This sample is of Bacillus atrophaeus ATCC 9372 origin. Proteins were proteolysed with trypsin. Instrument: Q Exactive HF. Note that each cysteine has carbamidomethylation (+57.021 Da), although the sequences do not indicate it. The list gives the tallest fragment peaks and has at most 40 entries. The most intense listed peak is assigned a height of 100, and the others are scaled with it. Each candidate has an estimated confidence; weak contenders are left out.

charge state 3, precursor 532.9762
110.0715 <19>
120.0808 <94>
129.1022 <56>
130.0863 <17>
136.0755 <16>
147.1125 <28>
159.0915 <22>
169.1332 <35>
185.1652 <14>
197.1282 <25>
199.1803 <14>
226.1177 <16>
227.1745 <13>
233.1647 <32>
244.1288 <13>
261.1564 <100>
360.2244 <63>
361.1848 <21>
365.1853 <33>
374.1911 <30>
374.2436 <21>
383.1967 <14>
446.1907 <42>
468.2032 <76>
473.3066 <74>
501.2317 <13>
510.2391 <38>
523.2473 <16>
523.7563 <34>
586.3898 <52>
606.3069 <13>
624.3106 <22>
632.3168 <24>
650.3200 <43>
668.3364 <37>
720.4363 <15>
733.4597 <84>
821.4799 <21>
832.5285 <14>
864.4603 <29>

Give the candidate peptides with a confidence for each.
LQHTSTPVFLIVNK [99%]

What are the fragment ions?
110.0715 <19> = H immonium
120.0808 <94> = F immonium
129.1022 <56> = y1-H2O
130.0863 <17> = y1-NH3
136.0755 <16> = ?
147.1125 <28> = y1
159.0915 <22> = ?
169.1332 <35> = internal PV-CO
185.1652 <14> = ?
197.1282 <25> = internal PV
199.1803 <14> = internal LI-CO
226.1177 <16> = ?
227.1745 <13> = internal LI
233.1647 <32> = ?
244.1288 <13> = y2-NH3
261.1564 <100> = y2
360.2244 <63> = y3
361.1848 <21> = ?
365.1853 <33> = ?
374.1911 <30> = b7-H2O++
374.2436 <21> = internal FLI
383.1967 <14> = b7++
446.1907 <42> = ?
468.2032 <76> = ?
473.3066 <74> = y4
501.2317 <13> = ?
510.2391 <38> = ?
523.2473 <16> = ?
523.7563 <34> = ?
586.3898 <52> = y5
606.3069 <13> = ?
624.3106 <22> = ?
632.3168 <24> = ?
650.3200 <43> = b6-H2O
668.3364 <37> = b6
720.4363 <15> = ?
733.4597 <84> = y6
821.4799 <21> = ?
832.5285 <14> = y7
864.4603 <29> = b8

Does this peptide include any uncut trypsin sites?
Missed cleavages: none.

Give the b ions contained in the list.
b6, b7 and b8.